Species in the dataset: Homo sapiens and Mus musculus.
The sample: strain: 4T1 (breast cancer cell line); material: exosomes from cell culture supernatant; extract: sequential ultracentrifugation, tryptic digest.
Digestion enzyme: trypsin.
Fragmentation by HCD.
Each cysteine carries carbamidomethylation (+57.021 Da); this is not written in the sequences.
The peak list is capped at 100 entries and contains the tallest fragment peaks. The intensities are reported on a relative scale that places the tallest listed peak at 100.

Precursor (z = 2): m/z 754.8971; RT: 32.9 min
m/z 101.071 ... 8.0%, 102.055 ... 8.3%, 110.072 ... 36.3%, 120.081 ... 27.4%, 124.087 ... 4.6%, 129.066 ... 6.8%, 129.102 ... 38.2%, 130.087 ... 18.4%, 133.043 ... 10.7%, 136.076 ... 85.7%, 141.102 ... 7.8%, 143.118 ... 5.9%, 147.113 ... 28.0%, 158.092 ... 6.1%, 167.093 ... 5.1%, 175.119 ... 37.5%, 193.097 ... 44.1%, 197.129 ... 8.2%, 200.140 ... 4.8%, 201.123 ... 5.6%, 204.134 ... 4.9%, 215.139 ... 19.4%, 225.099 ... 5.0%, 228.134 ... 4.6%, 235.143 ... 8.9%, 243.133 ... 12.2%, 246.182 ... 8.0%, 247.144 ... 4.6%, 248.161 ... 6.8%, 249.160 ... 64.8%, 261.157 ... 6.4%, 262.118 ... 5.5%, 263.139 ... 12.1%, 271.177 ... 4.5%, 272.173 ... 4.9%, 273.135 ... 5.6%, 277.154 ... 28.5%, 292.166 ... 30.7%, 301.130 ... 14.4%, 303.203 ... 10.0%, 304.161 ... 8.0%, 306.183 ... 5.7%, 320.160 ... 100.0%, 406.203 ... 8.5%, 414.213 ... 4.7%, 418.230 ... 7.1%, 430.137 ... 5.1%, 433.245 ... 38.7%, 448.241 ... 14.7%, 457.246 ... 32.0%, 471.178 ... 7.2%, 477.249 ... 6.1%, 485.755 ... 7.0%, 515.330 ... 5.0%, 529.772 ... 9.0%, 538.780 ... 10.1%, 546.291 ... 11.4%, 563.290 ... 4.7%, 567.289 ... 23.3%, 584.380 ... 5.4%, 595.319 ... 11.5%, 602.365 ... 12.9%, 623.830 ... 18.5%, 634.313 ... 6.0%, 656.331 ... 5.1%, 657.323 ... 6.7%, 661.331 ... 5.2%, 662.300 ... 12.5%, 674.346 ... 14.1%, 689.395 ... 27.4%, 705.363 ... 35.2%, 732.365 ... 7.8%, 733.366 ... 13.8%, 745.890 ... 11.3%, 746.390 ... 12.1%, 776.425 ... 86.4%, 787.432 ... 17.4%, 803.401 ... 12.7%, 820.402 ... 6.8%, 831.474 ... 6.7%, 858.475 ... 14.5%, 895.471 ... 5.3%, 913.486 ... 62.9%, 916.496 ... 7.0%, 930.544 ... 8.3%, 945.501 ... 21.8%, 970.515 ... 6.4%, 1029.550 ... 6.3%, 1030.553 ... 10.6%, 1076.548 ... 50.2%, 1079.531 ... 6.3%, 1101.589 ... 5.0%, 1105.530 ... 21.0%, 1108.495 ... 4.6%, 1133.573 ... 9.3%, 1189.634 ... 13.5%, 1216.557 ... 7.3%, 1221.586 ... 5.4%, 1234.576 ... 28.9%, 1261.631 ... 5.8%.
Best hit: not identified
Precursor neutral mass: 1507.780 Da